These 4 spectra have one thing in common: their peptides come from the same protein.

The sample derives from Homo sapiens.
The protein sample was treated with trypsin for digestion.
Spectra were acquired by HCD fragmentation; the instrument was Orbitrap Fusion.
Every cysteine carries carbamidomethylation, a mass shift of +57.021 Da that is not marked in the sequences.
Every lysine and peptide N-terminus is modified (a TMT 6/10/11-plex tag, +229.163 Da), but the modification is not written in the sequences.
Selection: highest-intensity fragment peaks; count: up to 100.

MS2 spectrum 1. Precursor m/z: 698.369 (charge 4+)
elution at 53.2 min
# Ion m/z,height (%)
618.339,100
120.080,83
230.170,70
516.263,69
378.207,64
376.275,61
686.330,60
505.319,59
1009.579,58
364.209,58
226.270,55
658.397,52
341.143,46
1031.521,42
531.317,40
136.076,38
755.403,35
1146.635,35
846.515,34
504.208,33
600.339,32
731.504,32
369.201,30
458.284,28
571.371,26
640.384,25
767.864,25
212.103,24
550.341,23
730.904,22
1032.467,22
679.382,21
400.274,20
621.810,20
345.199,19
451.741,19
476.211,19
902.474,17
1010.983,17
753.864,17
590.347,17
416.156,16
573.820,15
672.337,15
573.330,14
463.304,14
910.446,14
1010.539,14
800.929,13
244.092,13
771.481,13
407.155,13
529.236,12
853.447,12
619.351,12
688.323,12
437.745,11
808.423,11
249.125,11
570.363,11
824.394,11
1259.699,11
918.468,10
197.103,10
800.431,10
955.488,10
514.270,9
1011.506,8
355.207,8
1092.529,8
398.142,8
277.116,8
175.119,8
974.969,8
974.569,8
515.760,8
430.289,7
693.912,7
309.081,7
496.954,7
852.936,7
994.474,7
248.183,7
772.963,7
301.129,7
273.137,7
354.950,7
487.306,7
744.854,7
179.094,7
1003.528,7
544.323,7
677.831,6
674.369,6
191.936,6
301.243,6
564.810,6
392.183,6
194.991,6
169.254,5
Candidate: DIISIAEDEDLRVHFEESSK
Confidence: near certain
What each peak is:
imm(F) 120.080
whole tag 230.170
y(1) 376.275
b(4) 658.397
b(2) 458.284
b(3) 571.371
b(4)-H2O 640.384
y(3) 550.341
y(10) 2+ 730.904
y(4) 679.382
b(1) 345.199
y(2) 463.304
y(13) 2+ 910.446
b(12) 2+ 13C 800.929
b(5) 771.481
y(5) 808.423
b(12) 2+ 800.431
y(6) 955.488
y(14) 2+ 974.969
a(2) 430.289
y(12) 2+ 852.936
y(9) 2+ 674.369

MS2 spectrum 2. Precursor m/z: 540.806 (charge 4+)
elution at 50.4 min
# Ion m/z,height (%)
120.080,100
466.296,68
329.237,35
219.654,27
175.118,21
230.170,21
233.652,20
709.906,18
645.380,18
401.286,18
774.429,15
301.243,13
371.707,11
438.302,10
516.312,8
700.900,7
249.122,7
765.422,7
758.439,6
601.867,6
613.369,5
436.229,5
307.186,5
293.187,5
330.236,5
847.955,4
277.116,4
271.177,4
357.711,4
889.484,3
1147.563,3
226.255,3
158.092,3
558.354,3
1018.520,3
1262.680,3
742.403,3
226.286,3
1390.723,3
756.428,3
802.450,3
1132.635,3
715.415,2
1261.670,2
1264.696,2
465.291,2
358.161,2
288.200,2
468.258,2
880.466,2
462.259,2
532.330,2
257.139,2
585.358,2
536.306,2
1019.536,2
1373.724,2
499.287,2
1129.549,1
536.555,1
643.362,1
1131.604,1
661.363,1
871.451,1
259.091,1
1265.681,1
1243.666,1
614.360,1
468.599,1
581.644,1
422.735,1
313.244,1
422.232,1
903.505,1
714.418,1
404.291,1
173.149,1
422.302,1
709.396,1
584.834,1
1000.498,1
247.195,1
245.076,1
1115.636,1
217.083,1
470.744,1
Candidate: VHFEESSKLEDLLR
Confidence: near certain
What each peak is:
imm(F) 120.080
b(2) 466.296
b(1) 329.237
y(1) 175.118
whole tag 230.170
b(2) 2+ 233.652
y(10) 2+ 709.906
y(9) 2+ 645.380
y(3) 401.286
y(11) 2+ 774.429
a(1) 301.243
b(4) 2+ 371.707
a(2) 438.302
y(4) 516.312
y(10)-H2O 2+ 700.900
internal FE-CO 249.122
y(11)-H2O 2+ 765.422
y(6) 758.439
y(8) 2+ 601.867
b(3) 613.369
b(5) 2+ 436.229
b(3) 2+ 307.186
y(12) 2+ 847.955
internal FE 277.116
y(2)-NH3 271.177
y(1)-NH3 158.092
y(7) 2+ 558.354
b(4) 742.403
internal KLED 715.415
internal LED 358.161
y(2) 288.200
b(8) 3+ 468.258
b(11) 2+ 880.466
internal SSK 532.330
parent-H2O 4+ 536.306
y(4)-NH3 499.287
parent-NH3 4+ 536.555
b(5) 871.451
internal EE 259.091
internal ED 245.076
internal ES 217.083
b(6)-H2O 2+ 470.744

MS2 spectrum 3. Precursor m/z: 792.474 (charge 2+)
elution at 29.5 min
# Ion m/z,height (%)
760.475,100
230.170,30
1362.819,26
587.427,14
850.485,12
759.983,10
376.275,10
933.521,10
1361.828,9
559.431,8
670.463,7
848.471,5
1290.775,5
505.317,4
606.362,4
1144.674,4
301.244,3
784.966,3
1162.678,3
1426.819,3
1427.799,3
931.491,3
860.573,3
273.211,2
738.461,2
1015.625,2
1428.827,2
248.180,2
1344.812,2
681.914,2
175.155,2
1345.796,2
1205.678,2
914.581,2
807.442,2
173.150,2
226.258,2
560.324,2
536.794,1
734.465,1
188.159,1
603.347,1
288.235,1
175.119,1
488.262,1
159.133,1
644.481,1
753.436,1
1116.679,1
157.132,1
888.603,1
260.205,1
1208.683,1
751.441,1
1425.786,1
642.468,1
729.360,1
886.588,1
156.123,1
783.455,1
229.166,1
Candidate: KM(+15.99)PFTEK
Confidence: near certain
What each peak is:
parent-CH4SO 2+ 760.475
whole tag 230.170
b(1) 587.427
y(5) 850.485
y(1) 376.275
y(6)-CH4SO 933.521
a(1) 559.431
b(2)-CH4SO 670.463
y(2) 505.317
y(3) 606.362
b(6)-CH4SO 1144.674
b(4)-CH4SO 914.581
b(2) 734.465
y(4) 753.436
b(6) 1208.683

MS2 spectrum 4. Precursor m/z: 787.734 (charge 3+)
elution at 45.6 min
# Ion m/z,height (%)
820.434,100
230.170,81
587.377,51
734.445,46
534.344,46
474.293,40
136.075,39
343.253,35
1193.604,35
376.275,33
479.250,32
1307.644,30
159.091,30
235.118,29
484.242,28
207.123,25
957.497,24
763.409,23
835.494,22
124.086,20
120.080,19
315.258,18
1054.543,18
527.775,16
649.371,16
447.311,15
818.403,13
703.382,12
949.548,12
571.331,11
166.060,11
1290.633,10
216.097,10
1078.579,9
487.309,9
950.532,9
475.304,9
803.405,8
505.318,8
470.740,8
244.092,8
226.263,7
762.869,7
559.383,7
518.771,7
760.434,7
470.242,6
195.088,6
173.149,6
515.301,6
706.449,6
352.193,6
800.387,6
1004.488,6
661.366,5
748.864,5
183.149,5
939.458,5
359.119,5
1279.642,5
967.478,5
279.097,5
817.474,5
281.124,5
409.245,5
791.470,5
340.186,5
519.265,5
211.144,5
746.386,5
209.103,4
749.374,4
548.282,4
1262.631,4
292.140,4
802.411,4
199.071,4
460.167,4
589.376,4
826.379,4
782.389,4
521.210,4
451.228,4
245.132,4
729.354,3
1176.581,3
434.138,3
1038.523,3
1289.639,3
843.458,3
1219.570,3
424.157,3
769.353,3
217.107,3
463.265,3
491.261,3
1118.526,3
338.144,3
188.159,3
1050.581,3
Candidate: IMLFTNEDNPHGNDSAK
Confidence: near certain
What each peak is:
y(6) 820.434
whole tag 230.170
b(3) 587.377
b(4) 734.445
y(3) 534.344
b(2) 474.293
b(1) 343.253
b(8) 1193.604
y(1) 376.275
y(7) 2+ 479.250
b(9) 1307.644
internal PH 235.118
internal PH-CO 207.123
y(7) 957.497
y(5) 763.409
b(5) 835.494
imm(F) 120.080
a(1) 315.258
y(8) 1054.543
y(8) 2+ 527.775
y(4) 649.371
y(2) 447.311
internal TN 216.097
b(7) 1078.579
y(6)-NH3 803.405
y(7)-NH3 2+ 470.740
internal NE 244.092
b(11)-NH3 2+ 762.869
a(3) 559.383
y(8)-H2O 2+ 518.771
y(7)-H2O 2+ 470.242
internal HG 195.088
a(4) 706.449
internal NED 359.119
b(5)-H2O 817.474
y(8)-NH3 2+ 519.265
y(5)-NH3 746.386
internal PHG 292.140
internal TNED 460.167
internal PHGND 521.210
internal ML 245.132
b(8)-NH3 1176.581
b(9)-H2O 1289.639
internal HGND 424.157
a(7) 1050.581

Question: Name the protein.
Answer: X-ray repair cross-complementing protein 6 (XRCC6, P12956).

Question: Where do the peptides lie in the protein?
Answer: IMLFTNEDNPHGNDSAK (166-182), DIISIAEDEDLRVHFEESSK (219-238), VHFEESSKLEDLLR (231-244), KMPFTEK (445-451).

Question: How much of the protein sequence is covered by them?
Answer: The sequence coverage is 50 of 609 residues, equal to 8%.